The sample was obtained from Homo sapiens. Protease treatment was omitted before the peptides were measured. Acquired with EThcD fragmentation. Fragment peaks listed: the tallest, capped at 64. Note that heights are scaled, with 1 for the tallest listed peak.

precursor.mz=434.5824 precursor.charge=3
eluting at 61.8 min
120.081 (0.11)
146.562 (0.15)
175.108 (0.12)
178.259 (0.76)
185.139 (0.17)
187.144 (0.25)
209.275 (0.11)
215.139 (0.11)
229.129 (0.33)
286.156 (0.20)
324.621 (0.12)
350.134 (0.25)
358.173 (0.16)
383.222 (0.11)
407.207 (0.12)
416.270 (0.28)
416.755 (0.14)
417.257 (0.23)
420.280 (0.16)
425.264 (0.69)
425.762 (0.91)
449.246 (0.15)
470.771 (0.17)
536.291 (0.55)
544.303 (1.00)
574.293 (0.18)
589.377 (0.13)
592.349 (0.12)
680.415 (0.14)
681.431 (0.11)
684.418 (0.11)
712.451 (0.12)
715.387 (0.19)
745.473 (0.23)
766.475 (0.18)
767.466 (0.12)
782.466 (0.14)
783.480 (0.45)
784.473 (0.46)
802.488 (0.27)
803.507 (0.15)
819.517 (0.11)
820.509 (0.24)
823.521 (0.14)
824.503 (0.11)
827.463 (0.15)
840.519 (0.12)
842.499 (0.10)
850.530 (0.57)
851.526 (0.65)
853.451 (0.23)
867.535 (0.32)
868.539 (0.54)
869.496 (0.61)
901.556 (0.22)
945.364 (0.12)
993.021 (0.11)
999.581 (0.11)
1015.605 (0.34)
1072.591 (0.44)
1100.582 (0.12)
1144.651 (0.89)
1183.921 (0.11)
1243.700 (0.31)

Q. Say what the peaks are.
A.
y5 574.293
y8++ +PLR 470.771
y9++ +F 544.303
z7 827.463
z9++ +FP 536.291
b2 +TI 215.139
c5 589.377
c6 +R 745.473
c7 +G 802.488
c8 +V 901.556
c9 +N 1015.605
c10 +E 1144.651
y2-H2O 286.156
z6+H 715.387
z9+H 1072.591
b7-H2O 767.466
a2 187.144
immonium F 120.081

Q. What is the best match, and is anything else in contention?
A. TIFPLRGVNER
Probability: 0.99
Alternative assignments: nothing close

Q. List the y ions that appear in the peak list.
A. y5, y8 and y9.

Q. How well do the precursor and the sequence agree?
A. With a calculated m/z of 434.5823, the error comes to +0.2 ppm.

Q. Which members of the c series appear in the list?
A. c5, c6, c7, c8, c9 and c10.